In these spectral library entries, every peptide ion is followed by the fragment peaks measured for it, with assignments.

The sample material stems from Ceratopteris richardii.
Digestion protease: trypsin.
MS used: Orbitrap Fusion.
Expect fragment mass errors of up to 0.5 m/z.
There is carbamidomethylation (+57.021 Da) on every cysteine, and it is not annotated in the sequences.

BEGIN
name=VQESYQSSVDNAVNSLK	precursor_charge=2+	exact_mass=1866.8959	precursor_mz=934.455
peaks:
	461.05 (156) <y4>
	631.29 (152) <y6 or y12^2+>
	735.03 (234) <b6>
	745.28 (151) <y7>
	804.27 (162)
	820.99 (151) <y15^2+>
	860.25 (739) <y8>
	861.20 (219) <y8 isotope>
	884.85 (185) <y16^2+>
	891.43 (122)
	902.57 (273)
	903.74 (158)
	907.96 (264)
	912.01 (148)
	915.44 (135)
	916.40 (661)
	917.38 (344)
	922.28 (265)
	959.25 (319) <y9>
	960.17 (227) <y9 isotope>
	990.38 (130)
	991.38 (137)
	1007.74 (153)
	1046.29 (505) <y10>
	1047.26 (230) <y10 isotope>
	1133.28 (999) <y11>
	1134.31 (498) <y11 isotope>
	1244.21 (228)
	1245.28 (133)
	1261.26 (274) <y12>
	1262.31 (293)
	1390.36 (116) <b13-NH3>
	1407.29 (223) <b13>
	1408.20 (143) <b13 isotope>
	1424.33 (220) <y13>
	1425.39 (256)
	1511.40 (260) <y14>
	1512.55 (159) <y14 isotope>
	1640.41 (329) <y15>
	1641.33 (184) <y15 isotope>
END
Reliability: high, 99%

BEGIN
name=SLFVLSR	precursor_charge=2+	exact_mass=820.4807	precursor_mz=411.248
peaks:
	173.12 (299) <a2>
	175.32 (29)
	201.13 (235) <b2>
	262.07 (72) <y2>
	303.21 (37)
	309.10 (30)
	311.31 (149) <y5^2+>
	323.17 (54)
	325.56 (43)
	329.05 (75)
	348.21 (180) <b3>
	349.07 (44)
	368.12 (28)
	371.86 (37)
	375.32 (196) <y3>
	376.36 (46) <y3 isotope>
	377.16 (29)
	390.24 (37)
	391.02 (110)
	393.02 (348)
	394.00 (106)
	395.89 (28)
	396.72 (29)
	399.35 (65)
	400.68 (37)
	401.92 (117)
	402.63 (73)
	404.31 (38)
	405.29 (90)
	447.15 (162) <b4>
	452.89 (34)
	463.10 (47)
	474.29 (235) <y4>
	486.45 (50)
	493.38 (31)
	494.33 (72)
	525.55 (33)
	560.30 (67) <b5>
	621.28 (999) <y5>
	622.22 (400) <y5 isotope>
END
Reliability: high, 99%

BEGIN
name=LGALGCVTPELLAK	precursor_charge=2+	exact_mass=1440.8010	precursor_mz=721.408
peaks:
	550.80 (115)
	572.11 (115) <b6>
	598.29 (80)
	600.56 (115)
	606.78 (131)
	607.65 (87)
	636.28 (94) <y12^2+>
	643.14 (78) <a7>
	656.16 (79)
	668.07 (72)
	670.26 (228) <y6>
	671.14 (139)
	695.50 (65)
	699.48 (79)
	702.98 (159)
	703.92 (253)
	705.15 (96)
	706.63 (130)
	709.01 (122)
	711.86 (999)
	712.68 (499)
	756.25 (80)
	766.45 (67)
	771.31 (204) <y7>
	772.34 (126) <y7 isotope>
	830.30 (89)
	870.34 (148) <y8>
	896.37 (64)
	897.21 (89)
	904.09 (90)
	938.11 (98)
	968.24 (83)
	1008.17 (145)
	1030.21 (108)
	1043.18 (163)
	1044.15 (67)
	1087.36 (316) <y10>
	1088.40 (145) <y10 isotope>
	1100.33 (196)
	1101.31 (70)
END
Reliability: high, 99%